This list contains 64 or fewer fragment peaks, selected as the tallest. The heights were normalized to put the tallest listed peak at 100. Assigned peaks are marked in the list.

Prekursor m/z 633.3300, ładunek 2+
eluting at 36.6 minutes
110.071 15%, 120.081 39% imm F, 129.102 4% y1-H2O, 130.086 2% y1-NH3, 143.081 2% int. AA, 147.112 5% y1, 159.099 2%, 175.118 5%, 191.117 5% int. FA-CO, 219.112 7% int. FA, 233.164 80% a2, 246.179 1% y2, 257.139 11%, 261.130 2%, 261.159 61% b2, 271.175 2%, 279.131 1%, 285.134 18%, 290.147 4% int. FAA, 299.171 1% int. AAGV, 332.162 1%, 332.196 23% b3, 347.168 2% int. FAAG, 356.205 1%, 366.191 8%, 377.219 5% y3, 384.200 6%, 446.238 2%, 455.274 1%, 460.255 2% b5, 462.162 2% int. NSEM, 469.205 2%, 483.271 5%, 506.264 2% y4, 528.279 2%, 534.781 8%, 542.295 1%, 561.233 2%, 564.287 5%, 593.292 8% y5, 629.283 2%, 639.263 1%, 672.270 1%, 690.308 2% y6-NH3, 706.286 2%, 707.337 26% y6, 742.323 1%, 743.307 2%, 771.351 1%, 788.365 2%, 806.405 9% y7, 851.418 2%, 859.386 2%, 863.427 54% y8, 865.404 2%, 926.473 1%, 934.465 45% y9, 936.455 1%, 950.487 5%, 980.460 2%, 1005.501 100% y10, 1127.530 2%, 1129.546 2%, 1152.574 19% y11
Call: IFAAGVNSEMVK (prob. 99%)
Modified residues: none | Chemical formula: C56H92N14O17S | Calculated mass: 1264.6486 Da | Explained intensity: 79% | Cleavages seen: 11 of 11 | Source protein: WD repeat-containing protein 82 (WDR82, Q6UXN9) | Position in protein: 161-172 | Organism: Homo sapiens | Neutral mass: 1264.645 Da | Order taken from the database: none

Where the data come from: The sample was prepared from Homo sapiens. The technique used to fragment the peptides was HCD.